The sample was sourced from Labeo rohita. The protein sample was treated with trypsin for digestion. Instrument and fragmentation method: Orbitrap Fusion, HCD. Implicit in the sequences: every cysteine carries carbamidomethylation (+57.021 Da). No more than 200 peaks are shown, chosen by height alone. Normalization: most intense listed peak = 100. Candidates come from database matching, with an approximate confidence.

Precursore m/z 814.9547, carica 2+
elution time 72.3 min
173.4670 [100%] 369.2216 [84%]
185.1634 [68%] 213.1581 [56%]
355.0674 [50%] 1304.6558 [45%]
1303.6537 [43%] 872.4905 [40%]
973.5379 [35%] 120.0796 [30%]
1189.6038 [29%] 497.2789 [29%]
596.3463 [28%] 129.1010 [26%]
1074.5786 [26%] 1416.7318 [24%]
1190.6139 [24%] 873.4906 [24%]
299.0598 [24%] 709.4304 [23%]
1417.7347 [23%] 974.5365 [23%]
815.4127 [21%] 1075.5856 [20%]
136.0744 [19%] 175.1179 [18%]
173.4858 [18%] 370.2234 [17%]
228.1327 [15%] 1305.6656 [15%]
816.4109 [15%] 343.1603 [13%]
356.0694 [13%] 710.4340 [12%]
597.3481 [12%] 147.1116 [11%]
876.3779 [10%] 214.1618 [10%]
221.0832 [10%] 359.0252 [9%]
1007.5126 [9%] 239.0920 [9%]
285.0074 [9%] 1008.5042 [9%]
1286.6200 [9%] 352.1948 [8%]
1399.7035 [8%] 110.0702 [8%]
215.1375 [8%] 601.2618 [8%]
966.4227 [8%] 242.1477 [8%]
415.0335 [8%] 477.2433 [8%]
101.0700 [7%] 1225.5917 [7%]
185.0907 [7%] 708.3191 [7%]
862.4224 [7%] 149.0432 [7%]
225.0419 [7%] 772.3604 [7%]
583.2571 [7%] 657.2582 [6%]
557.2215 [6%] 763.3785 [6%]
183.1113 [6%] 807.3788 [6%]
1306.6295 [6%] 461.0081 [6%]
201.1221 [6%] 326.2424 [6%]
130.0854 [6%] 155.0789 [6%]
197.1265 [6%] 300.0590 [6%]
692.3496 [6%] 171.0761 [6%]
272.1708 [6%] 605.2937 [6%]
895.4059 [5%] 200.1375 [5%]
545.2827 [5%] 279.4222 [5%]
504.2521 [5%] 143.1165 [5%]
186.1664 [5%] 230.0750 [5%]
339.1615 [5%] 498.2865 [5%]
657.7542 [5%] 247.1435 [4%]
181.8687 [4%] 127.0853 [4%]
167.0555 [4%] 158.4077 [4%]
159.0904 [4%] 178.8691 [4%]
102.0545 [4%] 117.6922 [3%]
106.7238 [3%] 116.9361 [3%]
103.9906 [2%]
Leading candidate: LVINDTTYLVQPPR - 99%
Mods: none
Monoisotopic mass: 1627.8934 Da
Error: +0.9 ppm
Share of listed intensity explained: 56%
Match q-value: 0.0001
Source protein: Calcium uniporter protein (ROHU_019903, A0A498N0B1)
Protein positions: 95-108
Precursor neutral mass: 1627.895 Da
Residues whose order the peaks leave open: L1-V2
Marked peaks: [(101.07, "imm(Q)"), (136.07, "imm(Y)"), (175.12, "y1"), (185.16, "a2"), (186.17, "a2+i"), (200.14, "internal-IN-CO"), (213.16, "b2"), (214.16, "b2+i"), (228.13, "internal-IN"), (230.08, "internal-ND"), (272.17, "y2"), (326.24, "b3"), (343.16, "internal-IND"), (352.19, "y3-NH3"), (369.22, "y3"), (370.22, "y3+i"), (497.28, "y4"), (498.29, "y4+i"), (596.35, "y5"), (597.35, "y5+i"), (709.43, "y6"), (710.43, "y6+i"), (872.49, "y7"), (873.49, "y7+i"), (973.54, "y8"), (974.54, "y8+i"), (1074.58, "y9"), (1075.59, "y9+i"), (1189.60, "y10"), (1190.61, "y10+i"), (1286.62, "y11-NH3"), (1303.65, "y11"), (1304.66, "y11+i"), (1305.67, "y11+2i"), (1399.70, "y12-NH3"), (1416.73, "y12"), (1417.73, "y12+i")]